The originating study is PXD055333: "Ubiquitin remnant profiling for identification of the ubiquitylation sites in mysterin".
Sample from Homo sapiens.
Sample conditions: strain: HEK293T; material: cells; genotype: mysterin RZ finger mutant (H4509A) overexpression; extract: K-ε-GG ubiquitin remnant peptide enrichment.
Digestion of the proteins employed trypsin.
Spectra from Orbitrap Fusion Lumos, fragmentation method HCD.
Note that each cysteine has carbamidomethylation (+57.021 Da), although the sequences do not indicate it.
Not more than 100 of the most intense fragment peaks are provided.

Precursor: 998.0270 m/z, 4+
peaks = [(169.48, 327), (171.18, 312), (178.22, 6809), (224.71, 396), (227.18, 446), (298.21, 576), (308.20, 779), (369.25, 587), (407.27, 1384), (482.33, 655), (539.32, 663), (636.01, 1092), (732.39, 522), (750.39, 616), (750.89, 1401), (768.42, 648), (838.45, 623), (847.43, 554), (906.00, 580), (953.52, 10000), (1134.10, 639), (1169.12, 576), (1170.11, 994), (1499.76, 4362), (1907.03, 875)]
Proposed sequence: LIAALSTPSQQVQESVASCLPPLVPAIK(gg)EDAGGMIQR (60%)
Marked peaks:
  732.39 y7+
  1499.76 y13+
  750.39 y13++
  953.52 y17++
  636.01 y17+++
  1169.12 y21++
  227.18 b2+
  298.21 b3+
  369.25 b4+
  482.33 b5+
  308.20 internal LPP
  407.27 internal PPLV